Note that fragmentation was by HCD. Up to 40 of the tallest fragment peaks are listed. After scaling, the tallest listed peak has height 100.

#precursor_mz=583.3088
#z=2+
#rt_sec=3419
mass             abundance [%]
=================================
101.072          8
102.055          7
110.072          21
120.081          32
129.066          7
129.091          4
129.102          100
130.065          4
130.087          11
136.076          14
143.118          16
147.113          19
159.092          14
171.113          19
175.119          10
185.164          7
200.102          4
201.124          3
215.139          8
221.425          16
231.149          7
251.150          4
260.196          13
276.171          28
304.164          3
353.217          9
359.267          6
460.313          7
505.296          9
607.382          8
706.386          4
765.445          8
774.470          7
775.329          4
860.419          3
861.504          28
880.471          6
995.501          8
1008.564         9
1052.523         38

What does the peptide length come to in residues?
11 residues long.

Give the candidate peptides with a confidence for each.
IGDDSAFTVLK - almost certain

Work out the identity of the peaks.
120.08 [imm(F)], 129.10 [y1-H2O+], 130.09 [y1-NH3+], 143.12 [a2+], 147.11 [y1+], 171.11 [b2+], 260.20 [y2+], 359.27 [y3+], 460.31 [y4+], 607.38 [y5+], 765.45 [y7+], 880.47 [y8+], 995.50 [y9+], 1052.52 [y10+]